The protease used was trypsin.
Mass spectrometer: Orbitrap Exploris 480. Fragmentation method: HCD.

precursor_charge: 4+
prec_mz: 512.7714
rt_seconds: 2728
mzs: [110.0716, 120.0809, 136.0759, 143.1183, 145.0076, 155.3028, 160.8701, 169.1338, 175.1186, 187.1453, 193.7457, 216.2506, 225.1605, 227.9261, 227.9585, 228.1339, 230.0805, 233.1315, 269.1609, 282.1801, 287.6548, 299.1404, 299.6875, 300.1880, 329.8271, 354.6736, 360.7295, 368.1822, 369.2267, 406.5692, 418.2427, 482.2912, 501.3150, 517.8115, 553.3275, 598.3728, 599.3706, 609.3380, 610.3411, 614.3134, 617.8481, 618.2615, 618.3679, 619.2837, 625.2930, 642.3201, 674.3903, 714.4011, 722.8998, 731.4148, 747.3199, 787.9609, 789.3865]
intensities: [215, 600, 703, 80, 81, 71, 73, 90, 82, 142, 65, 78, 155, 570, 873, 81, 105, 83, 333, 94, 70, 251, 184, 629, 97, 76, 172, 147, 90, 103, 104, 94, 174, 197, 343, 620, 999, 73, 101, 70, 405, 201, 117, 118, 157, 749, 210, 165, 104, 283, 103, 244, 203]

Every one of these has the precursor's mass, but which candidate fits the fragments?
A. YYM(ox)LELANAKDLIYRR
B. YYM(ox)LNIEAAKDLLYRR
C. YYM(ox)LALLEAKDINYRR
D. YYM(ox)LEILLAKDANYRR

B
How many b and y ions does each candidate match? 8 for A, 10 for B, 3 for C and 4 for D.

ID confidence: confident
Peak identities: 136.08 [imm. Y]; 175.12 [y1]; 299.14 [a2]; 360.73 [y5++]; 418.24 [y6++]; 482.29 [y7++]; 517.81 [y8++]; 553.33 [y9++]; 609.34 [y10-NH3++]; 617.85 [y10++]; 674.39 [y11++]; 722.90 [y12-NH3++]; 731.41 [y12++]; 787.96 [y13++]